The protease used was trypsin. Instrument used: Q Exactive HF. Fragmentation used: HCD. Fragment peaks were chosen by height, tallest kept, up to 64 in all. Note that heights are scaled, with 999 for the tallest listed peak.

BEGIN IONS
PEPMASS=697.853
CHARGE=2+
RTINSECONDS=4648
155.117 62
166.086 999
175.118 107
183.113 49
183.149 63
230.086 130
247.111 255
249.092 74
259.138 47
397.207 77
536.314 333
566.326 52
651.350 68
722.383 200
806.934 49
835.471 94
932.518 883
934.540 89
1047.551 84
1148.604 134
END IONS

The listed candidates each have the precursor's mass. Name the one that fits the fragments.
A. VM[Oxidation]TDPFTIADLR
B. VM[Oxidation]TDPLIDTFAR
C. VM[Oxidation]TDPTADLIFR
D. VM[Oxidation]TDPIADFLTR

D

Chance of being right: 99%
Annotated peaks: {"y(1)": 175.118, "b(2)-64": 183.113, "b(2)": 247.111, "int. M[Oxidation]T": 249.092, "y(2)-17": 259.138, "int. DPIA": 397.207, "y(4)": 536.314, "y(5)": 651.350, "y(6)": 722.383, "y(7)": 835.471, "y(8)": 932.518, "y(9)": 1047.551, "y(10)": 1148.604}